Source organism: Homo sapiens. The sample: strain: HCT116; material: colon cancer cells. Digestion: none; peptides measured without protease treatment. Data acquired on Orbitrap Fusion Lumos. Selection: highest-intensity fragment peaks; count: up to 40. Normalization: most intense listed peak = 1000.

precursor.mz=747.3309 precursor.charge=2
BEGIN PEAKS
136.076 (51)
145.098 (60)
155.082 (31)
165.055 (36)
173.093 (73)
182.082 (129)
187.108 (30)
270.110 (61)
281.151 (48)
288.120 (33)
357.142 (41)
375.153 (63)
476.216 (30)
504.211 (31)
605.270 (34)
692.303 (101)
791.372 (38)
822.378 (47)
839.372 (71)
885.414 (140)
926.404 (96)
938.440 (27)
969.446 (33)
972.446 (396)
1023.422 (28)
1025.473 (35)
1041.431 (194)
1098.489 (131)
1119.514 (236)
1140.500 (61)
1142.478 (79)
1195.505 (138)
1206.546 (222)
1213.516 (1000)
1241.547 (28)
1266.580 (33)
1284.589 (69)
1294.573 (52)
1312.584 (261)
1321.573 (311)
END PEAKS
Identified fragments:
imm. Y 136.08
a2 145.10
b2-H2O 155.08
b2 173.09
y1 182.08
b3-H2O 270.11
y2 281.15
b3 288.12
b4-H2O 357.14
b4 375.15
b9-H2O 2+ 476.22
b5-H2O 504.21
b8 822.38
y7 885.41
b9 969.45
y8 972.45
b10 1098.49
y9 1119.51
b11-H2O 1195.51
y10 1206.55
b11 1213.52
a12 1284.59
b12-H2O 1294.57
b12 1312.58
y11 1321.57
Rank 1: ATDSFSGRFEDVY
Confidence: almost certain
Not ruled out: none close
Calculated mass: 1492.6470 Da; Precursor mass error: +0.1 ppm; Source protein: MAP kinase-interacting serine/threonine-protein kinase 2 (MKNK2, Q9HBH9); Position in protein: 71-83; Organism: Homo sapiens; Residues whose order the peaks leave open: A1-T2, G7-R8